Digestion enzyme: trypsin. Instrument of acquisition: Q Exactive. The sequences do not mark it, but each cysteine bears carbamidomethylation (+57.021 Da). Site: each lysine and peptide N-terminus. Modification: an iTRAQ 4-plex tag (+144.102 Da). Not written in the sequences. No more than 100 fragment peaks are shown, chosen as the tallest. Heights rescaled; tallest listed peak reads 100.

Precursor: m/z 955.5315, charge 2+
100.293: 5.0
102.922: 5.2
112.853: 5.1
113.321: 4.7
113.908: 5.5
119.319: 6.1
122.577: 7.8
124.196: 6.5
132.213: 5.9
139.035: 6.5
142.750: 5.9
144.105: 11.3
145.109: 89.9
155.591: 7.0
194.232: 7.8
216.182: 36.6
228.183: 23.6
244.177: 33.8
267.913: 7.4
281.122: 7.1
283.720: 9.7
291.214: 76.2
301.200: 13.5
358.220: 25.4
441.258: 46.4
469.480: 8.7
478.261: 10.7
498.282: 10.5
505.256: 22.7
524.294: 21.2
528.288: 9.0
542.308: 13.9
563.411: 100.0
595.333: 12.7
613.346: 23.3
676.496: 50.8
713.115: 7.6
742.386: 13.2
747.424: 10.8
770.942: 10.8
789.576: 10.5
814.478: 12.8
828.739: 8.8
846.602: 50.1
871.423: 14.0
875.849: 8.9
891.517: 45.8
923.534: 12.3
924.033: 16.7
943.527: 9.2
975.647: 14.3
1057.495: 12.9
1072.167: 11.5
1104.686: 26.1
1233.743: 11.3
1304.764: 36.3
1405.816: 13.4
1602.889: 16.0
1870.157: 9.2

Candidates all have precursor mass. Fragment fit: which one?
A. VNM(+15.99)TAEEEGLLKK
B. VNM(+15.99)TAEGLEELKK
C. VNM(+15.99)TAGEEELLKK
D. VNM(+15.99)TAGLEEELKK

Answer: A
Matched ions (b and y): 12 for A, 10 for B, 10 for C and 9 for D.

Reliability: confident
Annotation:
ion	m/z
y1	291.21
y2	563.41
y3	676.50
y4	789.58
y5	846.60
y6	975.65
y7	1104.69
y9	1304.76
y10	1405.82
b1	244.18
b2	358.22
b3	505.26
y12-CH4SO	1602.89
b3-CH4SO	441.26
b4-CH4SO	542.31
b5-CH4SO	613.35
b6-CH4SO	742.39
b7-CH4SO	871.42
b9-CH4SO	1057.50
a1	216.18
p-CH4SO++	923.53
cleaved tag	145.11
p-CH4SO++ isotope	924.03